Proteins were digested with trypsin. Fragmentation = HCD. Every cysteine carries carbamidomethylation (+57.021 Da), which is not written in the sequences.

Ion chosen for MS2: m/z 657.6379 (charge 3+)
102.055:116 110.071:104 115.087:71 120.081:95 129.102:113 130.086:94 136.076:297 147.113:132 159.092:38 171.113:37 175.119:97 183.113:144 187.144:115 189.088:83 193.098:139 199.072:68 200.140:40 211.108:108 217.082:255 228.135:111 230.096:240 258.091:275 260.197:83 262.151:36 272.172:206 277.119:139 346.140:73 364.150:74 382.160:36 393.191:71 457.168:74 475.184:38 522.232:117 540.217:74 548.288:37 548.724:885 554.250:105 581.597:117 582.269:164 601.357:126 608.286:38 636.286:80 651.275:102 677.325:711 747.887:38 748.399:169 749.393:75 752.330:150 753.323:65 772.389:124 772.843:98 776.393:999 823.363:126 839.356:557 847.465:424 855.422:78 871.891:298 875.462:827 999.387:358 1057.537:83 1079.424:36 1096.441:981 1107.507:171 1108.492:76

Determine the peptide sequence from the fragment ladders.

Precursor m/z 657.6379, charge 3+, neutral mass 1969.892 Da.

Starting from water plus a proton (19.018), the y series reads from the C-terminus:
y1 175.119: +156.101 = R
y2 262.151: +87.032 = S
y3 393.191: +131.040 = M
y4 522.232: +129.041 = E
y5 651.275: +129.043 = E
y6 752.330: +101.055 = T
y7 839.356: +87.026 = S
y8 999.387: +160.031 = C(+57.02)
y9 1096.441: +97.054 = P
The gap from the last y ion to the whole peptide (MH+) is 874.46, which corresponds to a gap of unknown composition

b ions: N-terminus first, starting mass one proton (1.007):
b? 548.288: +547.281 = a gap of unknown composition
b? 677.325: +129.037 = E
b? 776.393: +99.068 = V
b? 875.462: +99.069 = V

Result: <gap 547.281>EVVPCSTEEMSR, incomplete where a mass is shown.

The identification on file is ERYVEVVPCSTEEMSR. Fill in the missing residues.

ERYV accounts for the 547.281 gap (calc. 547.275).
Total: 1969.887 Da calculated, 1969.892 Da from the precursor.

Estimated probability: 0.99
Explained peaks: [(175.119, "y1"), (262.151, "y2"), (393.191, "y3"), (522.232, "y4"), (651.275, "y5"), (752.330, "y6"), (839.356, "y7"), (999.387, "y8"), (1096.441, "y9"), (548.724, "y9++"), (548.288, "b4"), (677.325, "b5"), (776.393, "b6"), (875.462, "b7"), (102.055, "a1"), (748.399, "a6"), (847.465, "a7"), (189.088, "int. ST"), (230.096, "int. PC-CO"), (258.091, "int. PC"), (136.076, "imm Y")]